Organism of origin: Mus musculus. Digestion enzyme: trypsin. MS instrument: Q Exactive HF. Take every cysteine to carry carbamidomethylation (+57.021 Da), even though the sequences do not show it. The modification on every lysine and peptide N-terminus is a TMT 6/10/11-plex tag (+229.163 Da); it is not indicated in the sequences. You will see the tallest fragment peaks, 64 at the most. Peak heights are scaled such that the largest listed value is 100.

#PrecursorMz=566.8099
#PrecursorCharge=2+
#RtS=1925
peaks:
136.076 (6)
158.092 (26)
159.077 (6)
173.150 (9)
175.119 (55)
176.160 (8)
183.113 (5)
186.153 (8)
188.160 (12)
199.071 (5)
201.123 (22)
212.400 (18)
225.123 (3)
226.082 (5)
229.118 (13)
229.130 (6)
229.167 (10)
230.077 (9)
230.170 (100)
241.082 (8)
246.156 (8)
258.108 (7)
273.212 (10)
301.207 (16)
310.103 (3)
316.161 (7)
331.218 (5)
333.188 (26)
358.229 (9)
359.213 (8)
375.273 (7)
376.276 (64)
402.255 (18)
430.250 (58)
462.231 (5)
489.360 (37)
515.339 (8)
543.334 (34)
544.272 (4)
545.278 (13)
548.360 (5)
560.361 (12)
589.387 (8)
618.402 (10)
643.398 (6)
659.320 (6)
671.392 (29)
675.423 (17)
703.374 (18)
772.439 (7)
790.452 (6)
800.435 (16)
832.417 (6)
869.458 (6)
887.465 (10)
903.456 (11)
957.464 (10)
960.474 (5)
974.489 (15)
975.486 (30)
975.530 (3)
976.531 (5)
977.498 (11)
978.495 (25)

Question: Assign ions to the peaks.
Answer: 175.119 [y1+ +R], 246.156 [y2+ +A], 333.188 [y3+ +S], 462.231 [y4+ +E], 703.374 [y6+ +LQ], 832.417 [y7+ +E], 301.207 [b1+ +A], 430.250 [b2+ +E], 543.334 [b3+ +L], 671.392 [b4+ +Q], 800.435 [b5+ +E], 887.465 [b6+ +S], 158.092 [y1-NH3+], 229.130 [y2-NH3+], 316.161 [y3-NH3+], 869.458 [b6-H2O+], 273.212 [a1+], 402.255 [a2+], 515.339 [a3+], 643.398 [a4+], 772.439 [a5+], 230.170 [cleaved tag]

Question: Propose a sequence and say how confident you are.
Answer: AELQESAR
How sure: confident, 99%

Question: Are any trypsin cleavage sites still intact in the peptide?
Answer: No missed sites.

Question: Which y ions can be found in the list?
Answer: y1, y2, y3, y4, y6 and y7.